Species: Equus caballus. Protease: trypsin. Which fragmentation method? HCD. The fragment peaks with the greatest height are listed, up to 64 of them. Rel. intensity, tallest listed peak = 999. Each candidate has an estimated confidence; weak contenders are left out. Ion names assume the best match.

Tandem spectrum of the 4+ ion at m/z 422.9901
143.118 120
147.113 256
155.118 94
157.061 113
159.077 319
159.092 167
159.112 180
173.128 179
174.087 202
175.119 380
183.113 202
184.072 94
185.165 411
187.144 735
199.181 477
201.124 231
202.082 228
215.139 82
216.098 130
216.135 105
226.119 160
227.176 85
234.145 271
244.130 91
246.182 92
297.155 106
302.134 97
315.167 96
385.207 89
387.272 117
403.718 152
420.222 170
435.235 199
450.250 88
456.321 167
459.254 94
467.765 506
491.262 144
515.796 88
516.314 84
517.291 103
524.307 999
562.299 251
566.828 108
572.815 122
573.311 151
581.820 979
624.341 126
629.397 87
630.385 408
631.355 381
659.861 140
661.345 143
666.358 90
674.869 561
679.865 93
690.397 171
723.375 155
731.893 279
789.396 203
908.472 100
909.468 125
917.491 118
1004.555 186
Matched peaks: 185.165 (a(2)+), 234.145 (y(2)+), 147.113 (y(1)+), 562.299 (y(5)+), 1004.555 (y(9)+), 690.397 (y(6)+), 420.222 (y(3)+), 159.092 (immonium W), 491.262 (y(4)+), 659.861 (y(12)++), 624.341 (y(11)++), 566.828 (y(10)++), 216.135 (y(2)-H2O+), 385.207 (b(8)-NH3++)
Top hit: VLSAADKTNVKAAWSK
Posterior probability: 0.99
Calculated monoisotopic mass: 1687.9257 Da
Explained intensity: 19%
Cleavages seen: 10 of 15
Measured neutral mass: 1687.931 Da
Stretches of unproven order: V1-A4, T8-V10